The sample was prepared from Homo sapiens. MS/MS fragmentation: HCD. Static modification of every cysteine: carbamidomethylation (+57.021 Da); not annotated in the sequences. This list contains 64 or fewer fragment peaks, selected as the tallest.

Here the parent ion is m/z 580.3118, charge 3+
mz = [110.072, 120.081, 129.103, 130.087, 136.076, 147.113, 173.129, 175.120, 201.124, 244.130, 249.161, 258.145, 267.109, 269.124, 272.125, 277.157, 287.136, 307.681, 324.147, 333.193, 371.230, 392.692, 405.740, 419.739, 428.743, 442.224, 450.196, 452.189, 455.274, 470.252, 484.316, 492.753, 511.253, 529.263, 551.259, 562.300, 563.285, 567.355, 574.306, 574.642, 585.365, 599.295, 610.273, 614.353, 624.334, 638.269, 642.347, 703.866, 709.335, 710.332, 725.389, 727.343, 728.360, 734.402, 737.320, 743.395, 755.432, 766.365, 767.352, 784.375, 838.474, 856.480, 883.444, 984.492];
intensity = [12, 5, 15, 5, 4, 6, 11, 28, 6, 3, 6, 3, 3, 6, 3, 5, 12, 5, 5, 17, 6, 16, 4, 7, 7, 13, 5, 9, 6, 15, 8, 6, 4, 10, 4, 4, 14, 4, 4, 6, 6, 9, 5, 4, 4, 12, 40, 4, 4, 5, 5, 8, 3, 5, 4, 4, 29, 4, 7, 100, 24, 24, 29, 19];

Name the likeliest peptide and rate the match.
DGVKELLTVGQEHWK
Confidence: 99%
Lower-ranked matches: none found

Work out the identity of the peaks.
784.375: y6; 642.347: b6; 883.444: y7; 755.432: b7; 838.474: b8-H2O; 856.480: b8; 984.492: y8; 333.193: y2; 392.692: y6²⁺; 470.252: y3; 129.103: y1-H2O; 442.224: y7²⁺; 110.072: Imm-H; 173.129: int TV-CO; 529.263: b5; 599.295: y4; 452.189: int GQEH; 484.316: int KELL; 419.739: b8-H2O²⁺; 428.743: b8²⁺; 767.352: y6-NH3; 574.642: parent-H2O³⁺ M+1; 371.230: int KEL; 147.113: y1; 492.753: y8²⁺; 201.124: int TV; 710.332: y5-NH3; 734.402: y12²⁺; 324.147: int HW; 130.087: y1-NH3; 624.334: b6-H2O; 766.365: y6-H2O; 574.306: parent-H2O³⁺; 562.300: b11-NH3²⁺; 511.253: b5-H2O; 614.353: a6; 703.866: b13²⁺; 258.145: int KE; 267.109: int EH; 272.125: b3; 244.130: a3

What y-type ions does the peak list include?
y1, y2, y3, y4, y6, y7, y8 and y12.

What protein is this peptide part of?
Sorting nexin-9 (SNX9, Q9Y5X1), residues 411 to 425.